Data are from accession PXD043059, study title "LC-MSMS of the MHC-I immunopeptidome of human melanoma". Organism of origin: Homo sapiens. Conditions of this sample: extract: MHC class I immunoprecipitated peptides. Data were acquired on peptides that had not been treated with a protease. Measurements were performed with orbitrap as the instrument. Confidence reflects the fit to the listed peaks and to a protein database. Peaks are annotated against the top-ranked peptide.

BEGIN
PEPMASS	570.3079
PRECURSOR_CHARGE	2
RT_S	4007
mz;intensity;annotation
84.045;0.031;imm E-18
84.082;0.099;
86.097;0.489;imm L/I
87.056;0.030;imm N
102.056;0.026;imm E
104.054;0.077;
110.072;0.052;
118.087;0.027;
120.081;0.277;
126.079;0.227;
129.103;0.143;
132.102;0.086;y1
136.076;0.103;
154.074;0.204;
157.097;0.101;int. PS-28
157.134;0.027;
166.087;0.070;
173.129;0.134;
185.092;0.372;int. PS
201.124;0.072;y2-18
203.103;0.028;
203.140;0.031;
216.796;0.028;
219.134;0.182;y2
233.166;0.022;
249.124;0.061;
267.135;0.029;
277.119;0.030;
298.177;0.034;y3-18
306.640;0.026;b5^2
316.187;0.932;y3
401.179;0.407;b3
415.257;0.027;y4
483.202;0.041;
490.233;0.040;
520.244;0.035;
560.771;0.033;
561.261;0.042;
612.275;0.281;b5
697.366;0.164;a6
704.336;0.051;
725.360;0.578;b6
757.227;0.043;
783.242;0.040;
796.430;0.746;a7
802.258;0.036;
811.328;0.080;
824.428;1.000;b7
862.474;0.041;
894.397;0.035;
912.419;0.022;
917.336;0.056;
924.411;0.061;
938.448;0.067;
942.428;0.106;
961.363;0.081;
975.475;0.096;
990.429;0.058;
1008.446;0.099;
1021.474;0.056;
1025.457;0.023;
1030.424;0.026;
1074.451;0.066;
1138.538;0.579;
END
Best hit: REDPNLVPSI (0.99)
Modified residues: none | Molecular formula: C49H82N14O17 | Error: +2.6 ppm | Bond coverage: 6 of 9 | Protein: Cytochrome c oxidase subunit 5B, mitochondrial (COX5B, P10606) | Species: Homo sapiens | Neutral mass: 1138.601 Da | Stretches of unproven order: R1-D3, P4-N5